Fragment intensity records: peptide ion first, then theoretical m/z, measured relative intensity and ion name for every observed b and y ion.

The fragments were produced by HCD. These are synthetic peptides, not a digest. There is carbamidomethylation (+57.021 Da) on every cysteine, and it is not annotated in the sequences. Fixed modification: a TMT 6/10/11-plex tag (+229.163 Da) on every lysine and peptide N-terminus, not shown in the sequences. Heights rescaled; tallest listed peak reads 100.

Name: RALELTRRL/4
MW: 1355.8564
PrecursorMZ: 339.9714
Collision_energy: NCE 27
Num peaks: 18
132.102 2 y1
193.639 18 b1(2+)
222.656 7 y3(2+)
229.158 6 b2(2+)
273.180 20 y4(2+)
285.700 26 b3(2+)
288.203 9 y2
329.722 57 y5(2+)
350.221 100 b4(2+)
357.228 8 b7(3+)
394.243 68 y6(2+)
406.763 25 b5(2+)
409.261 5 b8(3+)
450.785 29 y7(2+)
457.287 5 b6(2+)
486.303 22 y8(2+)
535.338 5 b7(2+)
699.435 2 b4

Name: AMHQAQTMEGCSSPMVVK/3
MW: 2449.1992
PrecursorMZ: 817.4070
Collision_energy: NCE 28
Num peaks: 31
349.186 11 b4(2+)
376.276 36 y1
384.705 7 b5(2+)
401.757 21 y5(2+)
432.248 4 b2
448.734 21 b6(2+)
475.344 36 y2
499.258 25 b7(2+)
564.778 11 b8(2+)
569.307 11 b3
574.413 25 y3
629.299 36 b9(2+)
657.810 21 b10(2+)
697.365 11 b4
705.453 11 y4
737.826 14 b11(2+)
768.402 11 b5
781.342 11 b12(2+)
802.506 100 y5
824.858 11 b13(2+)
889.538 18 y6
896.461 11 b6
938.904 7 b15(2+)
976.570 18 y7
988.438 4 b16(2+)
997.509 4 b7
1128.549 4 b8
1136.600 7 y8
1193.622 14 y9
1257.592 7 b9
1453.705 4 y11

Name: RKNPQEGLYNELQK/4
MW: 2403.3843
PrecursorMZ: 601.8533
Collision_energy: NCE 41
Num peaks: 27
252.671 2 y2(2+)
361.566 3 b5(3+)
372.268 2 b2(2+)
376.276 81 y1
386.271 4 b1
404.580 8 b6(3+)
423.587 24 b7(3+)
429.290 9 b3(2+)
461.282 13 b8(3+)
477.816 3 b4(2+)
504.334 100 y2
515.636 6 b9(3+)
541.845 10 b5(2+)
553.651 16 b10(3+)
596.665 2 b11(3+)
606.367 28 b6(2+)
617.418 24 y3
634.877 80 b7(2+)
691.419 58 b8(2+)
746.461 5 y4
772.951 25 b9(2+)
829.973 51 b10(2+)
857.572 4 b3
860.504 2 y5
894.494 14 b11(2+)
1268.748 2 b7
1381.832 1 b8

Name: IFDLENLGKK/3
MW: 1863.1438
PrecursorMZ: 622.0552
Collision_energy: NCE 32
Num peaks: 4
509.345 33 y5(2+)
605.350 67 b3
630.408 100 y7(2+)
761.456 67 y9(2+)

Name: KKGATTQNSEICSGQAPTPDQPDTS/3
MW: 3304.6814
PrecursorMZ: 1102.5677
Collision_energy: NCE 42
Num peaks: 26
207.098 12 y2
322.124 11 y3
419.177 40 y4
472.847 3 b2(2+)
501.357 3 b3(2+)
536.876 7 b4(2+)
547.236 3 y5
587.428 16 b1
637.924 8 b6(2+)
701.953 15 b7(2+)
758.974 39 b8(2+)
759.316 9 y7
802.490 26 b9(2+)
867.012 100 b10(2+)
923.554 27 b11(2+)
944.686 6 b2
1001.707 4 b3
1003.569 9 b12(2+)
1047.085 5 b13(2+)
1072.745 5 b4
1075.596 9 b14(2+)
1139.625 12 b15(2+)
1173.792 4 b5
1175.144 3 b16(2+)
1274.840 3 b6
1402.899 3 b7

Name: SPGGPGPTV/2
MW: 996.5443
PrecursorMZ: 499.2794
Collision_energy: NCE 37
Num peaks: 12
118.086 2 y1
219.134 7 y2
316.187 16 y3
317.202 33 b1
373.208 2 y4
470.261 8 y5
471.276 17 b3
528.298 100 b4
625.351 5 b5
681.357 3 y8
682.372 92 b6
880.473 2 b8

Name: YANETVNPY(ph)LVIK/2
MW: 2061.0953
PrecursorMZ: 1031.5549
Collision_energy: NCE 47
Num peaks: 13
376.276 90 y1
393.234 100 b1
464.271 53 b2
489.360 42 y2
578.314 51 b3
588.428 17 y3
701.512 7 y4
707.356 67 b4
808.404 44 b5
835.442 2 y12(2+)
907.472 10 b6
1021.515 15 b7
1041.595 4 y6

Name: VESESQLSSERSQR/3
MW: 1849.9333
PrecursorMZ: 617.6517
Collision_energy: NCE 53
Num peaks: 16
175.119 82 y1
273.659 7 y4(2+)
303.178 11 y2
329.239 64 b1
381.696 2 y6(2+)
390.210 40 y3
458.281 100 b2
545.313 71 b3
546.311 16 y4
589.300 3 y10(2+)
674.356 72 b4
761.388 22 b5
762.385 8 y6
849.417 2 y7
889.446 7 b6
962.501 2 y8

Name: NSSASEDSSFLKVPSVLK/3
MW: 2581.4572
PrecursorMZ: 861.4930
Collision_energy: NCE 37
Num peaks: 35
344.213 15 b1
376.276 33 y1
386.760 1 y5(2+)
431.245 10 b2
489.360 19 y2
518.277 7 b3
588.428 7 y3
589.314 9 b4
614.923 9 y7(2+)
671.465 6 y8(2+)
675.460 7 y4
676.346 5 b5
745.000 3 y9(2+)
772.513 100 y5
788.516 2 y10(2+)
805.389 6 b6
832.032 14 y11(2+)
856.449 71 b12(2+)
871.581 20 y6
889.545 3 y12(2+)
905.983 30 b13(2+)
920.416 21 b7
954.066 1 y13(2+)
997.582 2 y14(2+)
998.025 5 b15(2+)
1007.448 2 b8
1033.101 2 y15(2+)
1047.560 2 b16(2+)
1094.480 5 b9
1104.102 3 b17(2+)
1120.133 2 y17(2+)
1228.839 3 y7
1241.548 4 b10
1341.923 1 y8
1354.632 4 b11

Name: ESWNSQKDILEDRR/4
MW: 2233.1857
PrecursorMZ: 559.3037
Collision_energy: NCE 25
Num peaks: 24
166.114 100 y2(2+)
175.119 7 y1
288.148 2 y4(2+)
331.220 3 y2
344.690 5 y5(2+)
359.213 2 b1
401.233 79 y6(2+)
446.245 3 b2
496.949 3 y10(3+)
575.290 4 y4
596.990 1 y12(3+)
626.001 3 y13(3+)
632.324 4 b3
637.375 2 y8(2+)
659.861 3 b7(2+)
687.365 9 b13(3+)
688.374 7 y5
717.375 54 b8(2+)
744.920 2 y10(2+)
746.367 3 b4
773.917 2 b9(2+)
830.459 1 b10(2+)
894.981 7 y12(2+)
952.494 36 b12(2+)

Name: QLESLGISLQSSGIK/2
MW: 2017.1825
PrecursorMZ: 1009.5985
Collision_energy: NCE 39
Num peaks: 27
358.229 100 b1
376.276 87 y1
471.313 40 b2
489.360 14 y2
546.381 31 y3
600.355 64 b3
633.413 27 y4
687.387 52 b4
720.445 36 y5
800.472 25 b5
848.504 18 y6
857.493 52 b6
961.588 11 y7
970.577 22 b7
1048.620 23 y8
1057.609 14 b8
1161.704 4 y9
1170.693 4 b9
1218.725 15 y10
1298.752 5 b10
1331.810 4 y11
1385.784 2 b11
1418.842 5 y12
1529.837 2 b13
1547.884 3 y13
1642.921 2 b14
1660.968 2 y14

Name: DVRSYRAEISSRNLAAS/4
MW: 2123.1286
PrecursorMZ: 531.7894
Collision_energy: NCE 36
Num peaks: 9
106.050 3 y1
177.087 2 y2
345.197 63 b1
402.886 2 b8(3+)
588.650 4 b13(3+)
593.987 100 y16(3+)
650.024 2 b15(3+)
673.703 2 b16(3+)
762.892 2 y14(2+)

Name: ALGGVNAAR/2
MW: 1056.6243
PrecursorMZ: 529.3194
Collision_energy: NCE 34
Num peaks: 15
175.119 100 y1
246.156 5 y2
301.207 63 b1
317.193 7 y3
414.291 32 b2
431.236 4 y4
471.313 13 b3
528.334 54 b4
587.326 9 y6
627.403 50 b5
644.347 48 y7
741.446 57 b6
757.432 57 y8
812.483 43 b7
883.520 37 b8